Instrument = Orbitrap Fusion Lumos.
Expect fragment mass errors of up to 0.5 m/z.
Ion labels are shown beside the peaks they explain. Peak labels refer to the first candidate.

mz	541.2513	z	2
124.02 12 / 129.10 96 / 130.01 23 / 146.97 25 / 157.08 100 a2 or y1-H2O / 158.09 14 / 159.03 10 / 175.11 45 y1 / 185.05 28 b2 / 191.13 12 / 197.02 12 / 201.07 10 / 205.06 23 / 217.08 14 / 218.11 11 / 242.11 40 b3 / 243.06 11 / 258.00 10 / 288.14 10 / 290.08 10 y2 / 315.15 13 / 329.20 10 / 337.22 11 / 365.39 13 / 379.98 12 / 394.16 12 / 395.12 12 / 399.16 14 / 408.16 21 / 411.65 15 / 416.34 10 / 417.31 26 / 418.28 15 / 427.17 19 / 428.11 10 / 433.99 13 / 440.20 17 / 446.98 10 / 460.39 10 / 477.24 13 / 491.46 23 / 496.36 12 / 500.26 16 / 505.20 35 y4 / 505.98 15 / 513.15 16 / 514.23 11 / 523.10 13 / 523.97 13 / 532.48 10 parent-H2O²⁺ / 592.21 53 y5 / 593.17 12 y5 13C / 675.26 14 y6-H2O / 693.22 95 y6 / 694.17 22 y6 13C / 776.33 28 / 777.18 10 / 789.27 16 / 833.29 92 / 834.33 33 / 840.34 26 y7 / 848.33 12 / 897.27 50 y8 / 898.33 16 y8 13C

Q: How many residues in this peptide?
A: 10 residues long.

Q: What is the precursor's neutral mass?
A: Applying (m/z − 1.00728) × 2 yields 1080.488 Da.

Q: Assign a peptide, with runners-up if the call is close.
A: ALGM[+15.9949]TSSQDR, very high, 99%

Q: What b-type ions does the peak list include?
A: b2 and b3.